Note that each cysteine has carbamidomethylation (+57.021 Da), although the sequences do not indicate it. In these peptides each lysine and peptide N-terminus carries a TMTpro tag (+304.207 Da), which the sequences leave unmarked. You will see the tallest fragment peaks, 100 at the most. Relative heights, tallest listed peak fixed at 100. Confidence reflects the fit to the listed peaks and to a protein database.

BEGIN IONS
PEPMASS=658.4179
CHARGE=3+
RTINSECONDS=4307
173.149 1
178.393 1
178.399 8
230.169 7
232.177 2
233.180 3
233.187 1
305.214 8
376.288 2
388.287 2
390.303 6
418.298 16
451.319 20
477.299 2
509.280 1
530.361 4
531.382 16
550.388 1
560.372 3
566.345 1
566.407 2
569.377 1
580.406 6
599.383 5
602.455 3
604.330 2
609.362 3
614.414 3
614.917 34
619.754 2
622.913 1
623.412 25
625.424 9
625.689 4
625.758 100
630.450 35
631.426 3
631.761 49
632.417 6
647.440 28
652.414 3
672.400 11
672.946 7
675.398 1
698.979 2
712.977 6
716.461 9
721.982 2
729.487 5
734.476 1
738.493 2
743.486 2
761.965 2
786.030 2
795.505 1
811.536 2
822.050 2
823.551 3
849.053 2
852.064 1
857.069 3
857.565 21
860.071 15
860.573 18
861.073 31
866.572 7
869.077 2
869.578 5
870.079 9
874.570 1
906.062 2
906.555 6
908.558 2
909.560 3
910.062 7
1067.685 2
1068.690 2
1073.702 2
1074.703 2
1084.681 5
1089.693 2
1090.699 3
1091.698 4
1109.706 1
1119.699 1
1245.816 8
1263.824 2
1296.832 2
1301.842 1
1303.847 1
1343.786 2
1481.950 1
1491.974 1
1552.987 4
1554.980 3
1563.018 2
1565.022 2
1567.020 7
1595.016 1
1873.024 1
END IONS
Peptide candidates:
#1 ILVPKS(ph)PVK (prob. 0.99)
Mods: phosphorylation on S6 | Monoisotopic mass: 1972.2308 Da | Backbone bonds with an ion: 7 of 8 | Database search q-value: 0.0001 | Organism: Homo sapiens | Measured neutral mass: 1972.232 Da | Order not shown by the fragments: P4-K5
Peak labels: 305.21 -> intact tag, 390.30 -> a1, 418.30 -> b1, 451.32 -> y1, 530.36 -> internal PK, 531.38 -> b2, 550.39 -> y2, 580.41 -> b5++, 602.46 -> a3, 614.92 -> b6-H3PO4++, 623.41 -> y6-H3PO4++, 625.76 -> precursor-H3PO4+++, 630.45 -> b3, 647.44 -> y3, 652.41 -> precursor-H2O+++, 672.40 -> y6++, 672.95 -> y7-H3PO4++, 712.98 -> b8-H3PO4++, 716.46 -> y4-H3PO4, 729.49 -> y8-H3PO4++, 761.97 -> b8++, 1245.82 -> y6-H3PO4, 1343.79 -> y6

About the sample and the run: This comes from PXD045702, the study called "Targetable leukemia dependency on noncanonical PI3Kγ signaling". The sample was taken from Homo sapiens. Recorded for this sample: extract: phosphopeptide enrichment (Fe-NTA). Peptides were generated by digestion with trypsin. The measurements used Orbitrap Fusion Lumos as the mass spectrometer and HCD for fragmentation.